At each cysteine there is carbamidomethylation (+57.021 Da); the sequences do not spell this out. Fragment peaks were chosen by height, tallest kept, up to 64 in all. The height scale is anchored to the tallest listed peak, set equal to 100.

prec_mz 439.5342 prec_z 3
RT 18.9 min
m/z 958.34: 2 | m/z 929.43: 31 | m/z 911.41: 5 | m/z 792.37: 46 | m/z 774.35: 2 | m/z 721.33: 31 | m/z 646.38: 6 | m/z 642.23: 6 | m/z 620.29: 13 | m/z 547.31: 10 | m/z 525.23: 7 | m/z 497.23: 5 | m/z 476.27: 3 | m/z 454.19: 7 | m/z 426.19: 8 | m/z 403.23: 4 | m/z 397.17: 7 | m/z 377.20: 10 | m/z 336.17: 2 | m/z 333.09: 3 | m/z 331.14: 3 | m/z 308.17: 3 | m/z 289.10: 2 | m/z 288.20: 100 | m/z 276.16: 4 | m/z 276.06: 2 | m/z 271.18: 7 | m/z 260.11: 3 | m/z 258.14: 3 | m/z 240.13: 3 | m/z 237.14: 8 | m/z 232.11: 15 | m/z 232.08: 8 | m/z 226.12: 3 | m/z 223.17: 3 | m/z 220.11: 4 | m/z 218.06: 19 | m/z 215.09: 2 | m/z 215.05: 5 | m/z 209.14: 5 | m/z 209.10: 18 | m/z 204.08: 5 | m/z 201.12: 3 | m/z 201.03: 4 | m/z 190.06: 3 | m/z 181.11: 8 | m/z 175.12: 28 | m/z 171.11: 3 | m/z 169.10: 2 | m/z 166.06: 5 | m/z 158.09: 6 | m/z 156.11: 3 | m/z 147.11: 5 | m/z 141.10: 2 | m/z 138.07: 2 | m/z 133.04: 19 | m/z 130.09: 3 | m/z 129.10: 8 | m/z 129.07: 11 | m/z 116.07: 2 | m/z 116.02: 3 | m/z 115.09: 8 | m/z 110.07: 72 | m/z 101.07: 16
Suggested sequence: AGCVHATGCDIR, probability 0.99
Modified residues: only the fixed ones; Calculated mass: 1315.5761 Da; Precursor mass error: +3.5 ppm; Share of listed intensity explained: 78%; Cleavages seen: 9 of 11; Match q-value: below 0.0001; Protein match: DUF5940 domain-containing protein (HMPREF9195_01244, A0AA87TGM3); Position in protein: 244-255
Peak labels:
  101.07 a(2)
  110.07 Imm-H
  129.07 b(2)
  133.04 Imm-C(cam)
  158.09 y(1)-NH3
  175.12 y(1)
  181.11 int. HA-CO
  190.06 int. GC-CO
  209.10 int. HA
  209.14 int. VH-CO
  218.06 int. GC
  232.11 int. CV-CO
  237.14 int. VH
  260.11 int. CV
  271.18 y(2)-NH3
  276.06 int. CD
  288.20 y(2)
  289.10 b(3)
  308.17 int. VHA
  333.09 int. GCD
  397.17 int. CVH
  403.23 y(3)
  454.19 int. GCVH
  497.23 a(5)
  525.23 b(5)
  620.29 y(5)
  721.33 y(6)
  774.35 y(7)-H2O
  792.37 y(7)
  911.41 y(8)-H2O
  929.43 y(8)
Probable co-eluting peptide: ACVAVTEK, 2+, precursor 439.23. Ions: y(1) 147.11, b(2) 232.08, y(2) 276.16, b(3) 331.14, y(3) 377.20, y(4) 476.27, y(5) 547.31, y(6) 646.38

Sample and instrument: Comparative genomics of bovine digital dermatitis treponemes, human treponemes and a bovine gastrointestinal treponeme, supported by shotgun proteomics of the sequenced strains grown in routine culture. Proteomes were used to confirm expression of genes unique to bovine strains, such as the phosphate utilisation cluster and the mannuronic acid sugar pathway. Sample conditions: material: cell pellet. Proteolysis: trypsin. For these measurements the instrument was Q Exactive.